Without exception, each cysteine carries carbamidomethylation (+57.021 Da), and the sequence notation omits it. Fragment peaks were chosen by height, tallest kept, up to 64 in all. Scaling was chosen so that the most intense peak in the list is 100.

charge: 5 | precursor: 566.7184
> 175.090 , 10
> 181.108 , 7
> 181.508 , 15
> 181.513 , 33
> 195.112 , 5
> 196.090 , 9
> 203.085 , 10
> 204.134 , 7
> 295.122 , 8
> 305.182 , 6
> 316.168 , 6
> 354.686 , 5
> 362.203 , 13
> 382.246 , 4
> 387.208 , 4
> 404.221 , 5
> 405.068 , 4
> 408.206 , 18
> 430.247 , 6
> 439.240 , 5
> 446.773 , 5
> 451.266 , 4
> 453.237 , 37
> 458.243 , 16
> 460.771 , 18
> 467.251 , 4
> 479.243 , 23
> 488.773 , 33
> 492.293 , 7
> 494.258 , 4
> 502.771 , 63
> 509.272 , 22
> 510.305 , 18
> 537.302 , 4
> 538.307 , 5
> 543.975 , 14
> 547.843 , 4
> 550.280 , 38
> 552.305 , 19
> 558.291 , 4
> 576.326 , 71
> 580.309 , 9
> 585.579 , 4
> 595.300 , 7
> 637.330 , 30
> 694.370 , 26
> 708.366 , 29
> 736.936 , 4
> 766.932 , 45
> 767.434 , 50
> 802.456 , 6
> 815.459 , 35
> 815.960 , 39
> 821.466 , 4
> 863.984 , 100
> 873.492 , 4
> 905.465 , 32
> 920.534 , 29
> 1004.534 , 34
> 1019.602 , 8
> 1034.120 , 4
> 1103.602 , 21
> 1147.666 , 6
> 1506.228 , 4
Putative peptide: MALAAHVPNVVPPPYRPLVVAGAFGTGK (prob. 99%)
Modifications: none | Chemical formula: C132H209N35O32S | Precursor mass error: +1.1 ppm | Explained intensity: 70% | Backbone bonds with an ion: 19 of 27 | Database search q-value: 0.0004 | Organism: Chlamydomonas reinhardtii
Identified fragments:
175.090  a2
195.112  internal-PP
203.085  b2
204.134  y2
305.182  y3
316.168  b3
354.686  y8^2
362.203  y4
387.208  b4
404.221  y9^2
430.247  a5
453.237  b9^2
458.243  b5
494.258  b10-NH3^2
502.771  b10^2
509.272  y5
543.975  y16^3
552.305  b11^2
576.326  y17^3
580.309  y6
595.300  b6
637.330  y7
694.370  b7
708.366  y8
766.932  y15^2
767.434  y15^2 isotope
815.459  y16^2
815.960  y16^2 isotope
863.984  y17^2
905.465  b9
1004.534  b10
1103.602  b11

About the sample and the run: This sample is of Chlamydomonas reinhardtii origin. Digestion of the proteins employed trypsin. For these measurements the instrument was Orbitrap Eclipse.